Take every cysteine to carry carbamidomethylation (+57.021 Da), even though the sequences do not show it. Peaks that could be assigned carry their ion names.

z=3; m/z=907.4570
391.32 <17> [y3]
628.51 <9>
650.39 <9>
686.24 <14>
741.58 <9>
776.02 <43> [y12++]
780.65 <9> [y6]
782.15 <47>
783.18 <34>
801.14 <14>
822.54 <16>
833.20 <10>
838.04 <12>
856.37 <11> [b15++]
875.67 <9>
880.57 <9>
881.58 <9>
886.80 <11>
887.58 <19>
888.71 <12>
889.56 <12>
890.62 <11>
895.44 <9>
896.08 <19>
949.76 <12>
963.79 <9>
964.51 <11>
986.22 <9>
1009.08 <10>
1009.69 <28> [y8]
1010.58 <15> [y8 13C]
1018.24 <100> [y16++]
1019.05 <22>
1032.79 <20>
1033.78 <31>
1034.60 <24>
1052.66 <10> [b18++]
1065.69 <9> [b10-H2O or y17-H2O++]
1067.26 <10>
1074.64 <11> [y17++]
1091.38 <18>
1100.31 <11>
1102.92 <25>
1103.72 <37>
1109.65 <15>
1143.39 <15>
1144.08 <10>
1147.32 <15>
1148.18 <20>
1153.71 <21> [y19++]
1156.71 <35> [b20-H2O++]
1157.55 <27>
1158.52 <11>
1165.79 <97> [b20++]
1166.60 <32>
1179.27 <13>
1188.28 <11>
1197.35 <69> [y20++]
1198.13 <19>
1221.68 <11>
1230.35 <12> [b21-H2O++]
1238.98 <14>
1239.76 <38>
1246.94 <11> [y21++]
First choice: DLVSTGIPYHSYQSYTQYILFPK
Est. probability: 0.99
Modifications: none | Theoretical neutral mass: 2719.3534 Da | Mass error: -1.5 ppm | Explained intensity: 38% | Bonds covered: 10 of 22 | Residues whose order the peaks leave open: D1-L2, T5-G6, P8-S11, Y12-Y15, T16-Q17, F21-K23

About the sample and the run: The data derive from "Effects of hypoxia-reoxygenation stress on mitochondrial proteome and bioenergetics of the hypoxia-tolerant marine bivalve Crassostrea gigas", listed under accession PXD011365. The sample was obtained from Magallana gigas. Cleavage enzyme: trypsin. MS2 resolution: low (0.5 m/z tolerance).